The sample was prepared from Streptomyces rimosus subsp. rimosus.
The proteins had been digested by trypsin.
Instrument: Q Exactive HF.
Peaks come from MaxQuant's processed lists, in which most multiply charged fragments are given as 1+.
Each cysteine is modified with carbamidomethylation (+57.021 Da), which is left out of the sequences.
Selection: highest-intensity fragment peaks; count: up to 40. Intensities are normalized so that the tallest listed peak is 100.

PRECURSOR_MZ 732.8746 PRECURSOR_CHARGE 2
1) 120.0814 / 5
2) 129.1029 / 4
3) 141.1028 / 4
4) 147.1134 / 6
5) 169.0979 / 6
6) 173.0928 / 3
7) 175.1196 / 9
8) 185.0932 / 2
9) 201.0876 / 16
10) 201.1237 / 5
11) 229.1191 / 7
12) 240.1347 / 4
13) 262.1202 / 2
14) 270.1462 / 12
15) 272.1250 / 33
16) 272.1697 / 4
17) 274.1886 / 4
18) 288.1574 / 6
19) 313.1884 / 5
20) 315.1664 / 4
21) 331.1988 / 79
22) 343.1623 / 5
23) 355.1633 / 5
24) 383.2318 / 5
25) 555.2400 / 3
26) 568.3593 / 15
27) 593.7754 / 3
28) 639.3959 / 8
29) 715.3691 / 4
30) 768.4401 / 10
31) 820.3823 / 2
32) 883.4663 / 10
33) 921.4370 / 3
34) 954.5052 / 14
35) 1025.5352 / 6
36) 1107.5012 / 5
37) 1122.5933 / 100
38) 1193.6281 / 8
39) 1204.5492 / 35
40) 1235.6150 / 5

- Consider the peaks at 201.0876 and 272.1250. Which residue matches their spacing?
  Observed 71.0374, residue mass 71.0371, matched to alanine (A).

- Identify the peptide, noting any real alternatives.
    AEAAPAADEAPAKPR 99%

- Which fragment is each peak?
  {"AP-CO internal": 141.1028, "AP internal": 169.0979, "a2": 173.0928, "y1": 175.1196, "b2": 201.0876, "AAP internal": 240.1347, "b3": 272.1250, "y2": 272.1697, "a4": 315.1664, "b4": 343.1623, "PAAD internal": 355.1633, "PAADEA internal": 555.2400, "y5": 568.3593, "y6": 639.3959, "y7": 768.4401, "y8": 883.4663, "y9": 954.5052, "y10": 1025.5352, "y11": 1122.5933, "y12": 1193.6281}

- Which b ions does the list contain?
  b2, b3 and b4.